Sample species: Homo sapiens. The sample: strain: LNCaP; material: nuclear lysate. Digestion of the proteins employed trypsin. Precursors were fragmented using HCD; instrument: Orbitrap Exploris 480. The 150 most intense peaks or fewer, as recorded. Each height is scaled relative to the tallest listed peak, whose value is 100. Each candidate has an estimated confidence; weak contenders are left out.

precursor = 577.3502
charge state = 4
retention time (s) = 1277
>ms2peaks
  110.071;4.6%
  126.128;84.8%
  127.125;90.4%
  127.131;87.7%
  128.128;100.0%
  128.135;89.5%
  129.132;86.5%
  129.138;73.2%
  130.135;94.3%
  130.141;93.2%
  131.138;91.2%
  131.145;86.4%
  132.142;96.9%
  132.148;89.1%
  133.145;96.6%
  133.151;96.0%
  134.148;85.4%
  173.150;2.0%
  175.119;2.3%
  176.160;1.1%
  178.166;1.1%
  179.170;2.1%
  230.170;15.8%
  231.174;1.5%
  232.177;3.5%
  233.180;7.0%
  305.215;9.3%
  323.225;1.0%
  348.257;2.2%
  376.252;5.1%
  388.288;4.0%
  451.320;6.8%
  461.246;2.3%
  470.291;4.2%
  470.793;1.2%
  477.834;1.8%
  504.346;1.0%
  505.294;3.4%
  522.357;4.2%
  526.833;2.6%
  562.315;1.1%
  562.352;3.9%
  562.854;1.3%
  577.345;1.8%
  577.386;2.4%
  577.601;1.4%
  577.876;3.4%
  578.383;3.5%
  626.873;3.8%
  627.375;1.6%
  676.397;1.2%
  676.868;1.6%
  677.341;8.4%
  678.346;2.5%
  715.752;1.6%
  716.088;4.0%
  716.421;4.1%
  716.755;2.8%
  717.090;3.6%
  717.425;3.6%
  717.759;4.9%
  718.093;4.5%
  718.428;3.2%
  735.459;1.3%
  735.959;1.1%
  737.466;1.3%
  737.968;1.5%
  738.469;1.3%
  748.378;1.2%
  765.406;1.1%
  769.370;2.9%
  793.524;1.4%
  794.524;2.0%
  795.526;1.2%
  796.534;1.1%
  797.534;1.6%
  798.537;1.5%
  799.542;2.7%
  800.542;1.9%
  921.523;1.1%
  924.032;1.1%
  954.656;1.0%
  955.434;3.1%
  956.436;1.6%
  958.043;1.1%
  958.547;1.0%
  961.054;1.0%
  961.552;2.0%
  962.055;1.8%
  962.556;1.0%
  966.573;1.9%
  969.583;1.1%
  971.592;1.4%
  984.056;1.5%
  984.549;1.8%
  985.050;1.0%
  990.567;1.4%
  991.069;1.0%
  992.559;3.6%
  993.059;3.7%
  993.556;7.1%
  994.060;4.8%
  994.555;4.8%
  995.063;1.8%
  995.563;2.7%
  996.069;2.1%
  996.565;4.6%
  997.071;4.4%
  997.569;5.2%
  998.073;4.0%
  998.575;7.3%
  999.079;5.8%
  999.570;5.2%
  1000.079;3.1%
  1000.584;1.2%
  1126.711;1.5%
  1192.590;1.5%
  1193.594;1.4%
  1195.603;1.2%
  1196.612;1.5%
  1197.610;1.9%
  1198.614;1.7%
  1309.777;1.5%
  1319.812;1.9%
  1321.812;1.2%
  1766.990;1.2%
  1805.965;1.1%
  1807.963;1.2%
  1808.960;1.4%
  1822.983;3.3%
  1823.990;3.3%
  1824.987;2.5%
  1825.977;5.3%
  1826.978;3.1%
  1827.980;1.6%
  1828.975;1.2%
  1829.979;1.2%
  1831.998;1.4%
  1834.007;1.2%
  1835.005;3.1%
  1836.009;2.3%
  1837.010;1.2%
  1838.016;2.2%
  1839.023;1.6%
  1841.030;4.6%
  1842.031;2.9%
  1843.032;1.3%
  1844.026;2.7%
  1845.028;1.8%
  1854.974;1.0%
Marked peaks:
y1 451.32
y2 522.36
y3 954.66
y3^2 477.83
y5 1126.71
b1 376.25
b2 505.29
b3 562.32
b4 677.34
b5 748.38
b8^2 676.87
y2-H2O 504.35
y4-NH3^2 526.83
a1 348.26
cleaved tag 305.22
reporter ion 126.13
reporter ion 127.13
reporter ion 127.13
reporter ion 128.13
reporter ion 128.14
reporter ion 129.13
reporter ion 129.14
reporter ion 130.14
reporter ion 130.14
reporter ion 131.14
reporter ion 131.15
reporter ion 132.14
reporter ion 132.15
reporter ion 133.15
reporter ion 133.15
reporter ion 134.15
b4 isotope 678.35
Suggested sequence: [+304.2071]-AEGDAK[+304.2071]GDK[+304.2071]AK[+304.2071] [firm]
Modified residues: a TMTpro tag on the N-terminus, a TMTpro tag on K6, a TMTpro tag on K9 and a TMTpro tag on K11
Calculated mass: 2305.3748 Da
Mass error: -1.3 ppm
Share of listed intensity explained: 83%
Protein's organism: Homo sapiens